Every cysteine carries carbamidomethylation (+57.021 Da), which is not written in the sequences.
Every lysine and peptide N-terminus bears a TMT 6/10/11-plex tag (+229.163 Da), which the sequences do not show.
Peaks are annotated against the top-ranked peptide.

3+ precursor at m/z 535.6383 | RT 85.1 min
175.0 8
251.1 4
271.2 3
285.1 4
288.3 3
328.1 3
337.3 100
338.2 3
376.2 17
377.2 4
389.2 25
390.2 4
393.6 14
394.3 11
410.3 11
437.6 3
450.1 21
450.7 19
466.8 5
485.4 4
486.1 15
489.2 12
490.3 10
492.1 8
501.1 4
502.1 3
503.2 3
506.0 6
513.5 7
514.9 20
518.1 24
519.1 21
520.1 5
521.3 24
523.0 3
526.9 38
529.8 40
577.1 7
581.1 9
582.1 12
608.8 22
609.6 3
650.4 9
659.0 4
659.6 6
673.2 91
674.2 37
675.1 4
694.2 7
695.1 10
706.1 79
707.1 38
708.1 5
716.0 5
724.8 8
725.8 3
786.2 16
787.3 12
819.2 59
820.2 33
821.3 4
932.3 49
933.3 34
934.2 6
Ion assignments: 175.0 [y1 +R], 389.2 [y3 +TL], 673.2 [y5 +HF], 337.3 [y5++], 786.2 [y6 +L], 393.6 [y6++], 450.1 [y7++ +I], 514.9 [y8++ +E], 506.0 [b2 +EF], 577.1 [b3 +A], 706.1 [b4 +E], 819.2 [b5 +I], 410.3 [b5++], 932.3 [b6 +L], 608.8 [b8++ +HF], 518.1 [y4-H2O], 650.4 [b9-H2O++], 529.8 [prec-H2O+++], 390.2 [y3 iso1], 674.2 [y5 iso1], 707.1 [b4 iso1], 820.2 [b5 iso1], 933.3 [b6 iso1]
Rank 1: EFAEILHFTLR
Confidence: 99%
Precursor mass error: +0.3 ppm
Explained intensity: 69%
From protein: CYFIP-related Rac1 interactor A (Cyria, Q8BHZ0)
Protein's organism: Mus musculus

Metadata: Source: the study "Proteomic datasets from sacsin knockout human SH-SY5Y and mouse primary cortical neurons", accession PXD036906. The sample material stems from Mus musculus. Cleaved with trypsin. Fragmented by CID. Fragments were measured at unit resolution, so match them within 0.5 m/z.